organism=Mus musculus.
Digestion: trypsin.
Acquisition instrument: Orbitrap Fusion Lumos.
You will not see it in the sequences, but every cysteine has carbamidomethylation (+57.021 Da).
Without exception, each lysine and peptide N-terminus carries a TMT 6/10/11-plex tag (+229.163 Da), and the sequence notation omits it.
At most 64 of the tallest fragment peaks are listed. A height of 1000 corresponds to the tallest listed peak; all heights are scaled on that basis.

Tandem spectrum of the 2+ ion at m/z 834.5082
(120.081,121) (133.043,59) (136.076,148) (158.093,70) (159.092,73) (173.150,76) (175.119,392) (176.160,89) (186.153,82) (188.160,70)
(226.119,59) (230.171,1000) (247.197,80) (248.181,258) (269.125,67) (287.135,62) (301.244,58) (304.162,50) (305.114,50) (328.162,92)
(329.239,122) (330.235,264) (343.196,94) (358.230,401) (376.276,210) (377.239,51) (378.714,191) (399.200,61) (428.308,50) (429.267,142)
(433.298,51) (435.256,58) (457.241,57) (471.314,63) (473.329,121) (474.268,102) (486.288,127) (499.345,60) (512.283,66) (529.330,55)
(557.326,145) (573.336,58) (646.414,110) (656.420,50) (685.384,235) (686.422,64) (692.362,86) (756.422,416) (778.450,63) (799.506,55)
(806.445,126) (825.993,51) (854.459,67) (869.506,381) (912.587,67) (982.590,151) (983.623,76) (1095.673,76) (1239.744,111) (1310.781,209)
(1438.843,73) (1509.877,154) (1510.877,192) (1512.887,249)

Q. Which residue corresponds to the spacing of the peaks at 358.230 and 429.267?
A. The gap is 71.037, which matches alanine (A), residue mass 71.037.

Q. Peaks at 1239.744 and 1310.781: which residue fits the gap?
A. The gap comes to 71.037. The residue that fits is alanine (A), residue mass 71.037.

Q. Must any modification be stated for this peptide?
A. No, there is none to report.

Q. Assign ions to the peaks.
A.
m/z 175.119: y1
m/z 304.162: y2
m/z 474.268: y4
m/z 573.336: y5
m/z 686.422: y6
m/z 799.506: y7
m/z 912.587: y8
m/z 983.623: y9
m/z 1239.744: y12
m/z 1310.781: y13
m/z 358.230: b1
m/z 429.267: b2
m/z 486.288: b3
m/z 557.326: b4
m/z 685.384: b5
m/z 756.422: b6
m/z 869.506: b7
m/z 982.590: b8
m/z 1095.673: b9
m/z 158.093: y1-NH3
m/z 287.135: y2-NH3
m/z 457.241: y4-NH3
m/z 330.235: a1
m/z 529.330: a4
m/z 825.993: prec-NH3^2
m/z 328.162: internal-AGAQ
m/z 230.171: intact tag

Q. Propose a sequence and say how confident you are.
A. QAGAQALILVGLER
Match probability: 99%

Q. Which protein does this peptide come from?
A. Collagen alpha-3(VI) chain (Col6a3, E9PWQ3), residues 1968 to 1981.

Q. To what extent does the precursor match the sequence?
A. Error in ppm: +5.1 (calculated m/z 834.5039).